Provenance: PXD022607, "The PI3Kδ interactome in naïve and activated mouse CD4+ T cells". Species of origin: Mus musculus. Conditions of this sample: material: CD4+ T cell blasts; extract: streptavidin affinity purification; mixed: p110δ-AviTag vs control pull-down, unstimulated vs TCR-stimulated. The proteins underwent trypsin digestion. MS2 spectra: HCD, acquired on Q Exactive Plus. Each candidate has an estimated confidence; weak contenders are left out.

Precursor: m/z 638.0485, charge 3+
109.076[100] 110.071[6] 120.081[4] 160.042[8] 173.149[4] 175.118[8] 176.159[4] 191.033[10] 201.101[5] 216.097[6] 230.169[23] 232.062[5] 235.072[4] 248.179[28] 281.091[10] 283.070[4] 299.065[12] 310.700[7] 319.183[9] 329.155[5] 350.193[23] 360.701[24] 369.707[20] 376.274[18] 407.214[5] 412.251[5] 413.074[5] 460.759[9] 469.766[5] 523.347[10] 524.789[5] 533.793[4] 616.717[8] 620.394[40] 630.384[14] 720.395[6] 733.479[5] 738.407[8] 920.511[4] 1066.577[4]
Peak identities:
  376.274 y1 +K[TMT6plex]
  523.347 y2 +F
  620.394 y3 +P
  310.700 y3 2+
  733.479 y4 +I
  319.183 b4 2+
  738.407 b5 +T
  369.707 b5 2+
  469.766 b7 2+ +IS
  1066.577 b8 +Q
  533.793 b8 2+
  720.395 b5-H2O
  360.701 b5-H2O 2+
  920.511 b7-H2O
  460.759 b7-H2O 2+
  524.789 b8-H2O 2+
  110.071 immonium H
  120.081 immonium F
  230.169 intact tag
Best hit: [TMT6plex]-HGVNTISQIIPFK[TMT6plex] (prob. 0.99)
Elemental formula: C83[13C]8H148N20[15N]2O22; Monoisotopic mass: 1911.1348 Da; Mass error: -5.8 ppm; Source protein: Ribosomal L1 domain-containing protein 1 (Rsl1d1, Q8BVY0); Location: 120-132